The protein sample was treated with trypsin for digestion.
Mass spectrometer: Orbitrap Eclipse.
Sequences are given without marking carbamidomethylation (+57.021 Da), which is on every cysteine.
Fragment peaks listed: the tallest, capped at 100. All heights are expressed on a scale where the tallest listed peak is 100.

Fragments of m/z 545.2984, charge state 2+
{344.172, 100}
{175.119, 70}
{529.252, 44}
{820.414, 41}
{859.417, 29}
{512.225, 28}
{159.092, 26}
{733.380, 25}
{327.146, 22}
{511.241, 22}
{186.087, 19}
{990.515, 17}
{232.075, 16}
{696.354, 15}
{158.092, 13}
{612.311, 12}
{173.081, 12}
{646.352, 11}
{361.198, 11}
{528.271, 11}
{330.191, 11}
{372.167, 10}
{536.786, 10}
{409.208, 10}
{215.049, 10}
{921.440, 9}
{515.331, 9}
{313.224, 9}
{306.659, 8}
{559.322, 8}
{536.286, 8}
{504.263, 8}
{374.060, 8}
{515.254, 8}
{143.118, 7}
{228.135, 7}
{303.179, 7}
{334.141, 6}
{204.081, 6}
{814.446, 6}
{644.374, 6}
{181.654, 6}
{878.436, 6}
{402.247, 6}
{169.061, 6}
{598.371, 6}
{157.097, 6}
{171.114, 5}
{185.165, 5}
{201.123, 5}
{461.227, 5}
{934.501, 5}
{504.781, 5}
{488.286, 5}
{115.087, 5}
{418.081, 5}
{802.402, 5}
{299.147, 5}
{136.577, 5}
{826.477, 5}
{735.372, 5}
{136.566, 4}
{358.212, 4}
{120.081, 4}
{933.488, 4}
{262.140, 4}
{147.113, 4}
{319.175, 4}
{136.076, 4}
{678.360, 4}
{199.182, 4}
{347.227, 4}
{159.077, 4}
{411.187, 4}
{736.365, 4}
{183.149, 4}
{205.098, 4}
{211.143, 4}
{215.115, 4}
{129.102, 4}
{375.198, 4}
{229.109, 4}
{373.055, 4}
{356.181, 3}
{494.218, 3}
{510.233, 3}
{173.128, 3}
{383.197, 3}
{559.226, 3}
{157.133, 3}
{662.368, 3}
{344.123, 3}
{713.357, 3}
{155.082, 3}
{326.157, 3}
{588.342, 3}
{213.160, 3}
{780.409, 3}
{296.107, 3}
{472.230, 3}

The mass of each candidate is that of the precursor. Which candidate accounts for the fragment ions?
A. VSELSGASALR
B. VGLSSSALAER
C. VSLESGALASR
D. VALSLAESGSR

Selected: B, VGLSSSALAER. The b and y ion matches total 3 for A, 10 for B, 2 for C and 4 for D.

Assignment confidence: 0.99
Annotation: 175.119 = y1 | 820.414 = y8 | 733.380 = y7 | 990.515 = y10 | 158.092 = y1-NH3 | 646.352 = y6 | 536.786 = precursor-NH3(2+) | 559.322 = y5 | 536.286 = precursor-H2O(2+) | 157.097 = b2 | 488.286 = y4 | 802.402 = y8-H2O | 933.488 = y9 | 129.102 = a2 | 375.198 = y3